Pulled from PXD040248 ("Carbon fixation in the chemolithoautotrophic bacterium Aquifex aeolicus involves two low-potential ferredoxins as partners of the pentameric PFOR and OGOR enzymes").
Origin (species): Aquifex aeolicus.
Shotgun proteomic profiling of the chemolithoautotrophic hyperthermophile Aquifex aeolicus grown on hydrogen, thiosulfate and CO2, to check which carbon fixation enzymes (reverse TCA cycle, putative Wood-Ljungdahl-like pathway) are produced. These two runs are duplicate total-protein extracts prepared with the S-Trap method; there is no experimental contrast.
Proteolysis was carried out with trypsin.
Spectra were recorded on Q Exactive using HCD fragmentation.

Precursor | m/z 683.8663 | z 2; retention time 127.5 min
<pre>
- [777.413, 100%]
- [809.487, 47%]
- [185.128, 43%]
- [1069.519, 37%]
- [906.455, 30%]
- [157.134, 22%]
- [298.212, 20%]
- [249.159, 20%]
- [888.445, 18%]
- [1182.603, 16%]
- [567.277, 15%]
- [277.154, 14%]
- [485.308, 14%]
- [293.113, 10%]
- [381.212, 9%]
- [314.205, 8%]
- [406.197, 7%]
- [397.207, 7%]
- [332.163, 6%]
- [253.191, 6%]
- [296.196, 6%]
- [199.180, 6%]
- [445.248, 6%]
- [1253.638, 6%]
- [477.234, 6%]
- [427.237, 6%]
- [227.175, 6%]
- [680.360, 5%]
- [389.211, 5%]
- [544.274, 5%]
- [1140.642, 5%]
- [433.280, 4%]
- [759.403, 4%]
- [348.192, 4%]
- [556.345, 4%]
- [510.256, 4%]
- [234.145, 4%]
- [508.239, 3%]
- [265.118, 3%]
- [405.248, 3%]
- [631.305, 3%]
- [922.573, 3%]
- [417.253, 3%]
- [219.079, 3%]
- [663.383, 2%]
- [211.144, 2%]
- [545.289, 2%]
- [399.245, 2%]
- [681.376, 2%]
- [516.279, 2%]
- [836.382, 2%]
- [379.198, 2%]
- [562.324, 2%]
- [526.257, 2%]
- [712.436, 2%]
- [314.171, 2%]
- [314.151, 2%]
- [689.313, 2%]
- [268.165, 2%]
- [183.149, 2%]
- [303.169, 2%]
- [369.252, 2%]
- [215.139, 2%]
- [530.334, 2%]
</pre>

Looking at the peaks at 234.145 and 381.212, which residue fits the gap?
The difference is 147.067, which corresponds to phenylalanine (F), residue mass 147.068.

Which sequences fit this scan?
LALYEPLGEFSK
Probability correct: 0.99

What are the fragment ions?
ion	m/z
y7	777.413
b2	185.128
y9	1069.519
y8	906.455
a2	157.134
b3	298.212
internal LY-CO	249.159
y8-H2O	888.445
y10	1182.603
y5	567.277
internal LY	277.154
internal YE	293.113
y3	381.212
internal LYE	406.197
internal EPLG	397.207
y11	1253.638
internal ALYE	477.234
y6	680.360
y7²⁺	389.211
internal PLGEF	544.274
y7-H2O	759.403
internal ALY	348.192
y4	510.256
y2	234.145
internal YE-CO	265.118
internal PLGEFS	631.305
internal PL	211.144
y9-H2O²⁺	526.257
internal PLG	268.165
internal PL-CO	183.149

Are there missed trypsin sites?
Zero.

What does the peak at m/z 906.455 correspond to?
What appears at m/z 906.455 is y8, namely the last 8 residues (EPLGEFSK), charge 1+.

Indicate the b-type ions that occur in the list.
b2 and b3.